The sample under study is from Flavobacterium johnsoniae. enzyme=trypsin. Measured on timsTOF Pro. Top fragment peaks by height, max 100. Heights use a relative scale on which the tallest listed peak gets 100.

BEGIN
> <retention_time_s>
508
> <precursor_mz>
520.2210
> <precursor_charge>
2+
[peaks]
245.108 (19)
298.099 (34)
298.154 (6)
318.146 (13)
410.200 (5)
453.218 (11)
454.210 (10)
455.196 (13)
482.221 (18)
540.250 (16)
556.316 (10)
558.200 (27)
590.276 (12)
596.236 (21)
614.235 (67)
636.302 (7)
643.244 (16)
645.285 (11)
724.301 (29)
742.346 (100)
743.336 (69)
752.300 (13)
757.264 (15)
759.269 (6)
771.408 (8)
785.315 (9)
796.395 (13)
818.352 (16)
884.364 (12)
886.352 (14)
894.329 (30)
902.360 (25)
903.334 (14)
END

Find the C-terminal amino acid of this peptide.
Lysine [K].

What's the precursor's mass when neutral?
1038.427 Da, obtained as 2 × (m/z − 1.00728).

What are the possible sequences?
HC[Carbamidomethyl]PYGYDK (0.99)

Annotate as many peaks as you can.
482.22 (y4) | 645.29 (y5) | 742.35 (y6) | 902.36 (y7) | 298.10 (b2) | 884.36 (y7-H2O) | 318.15 (internal PYG) | 596.24 (internal PYGYD)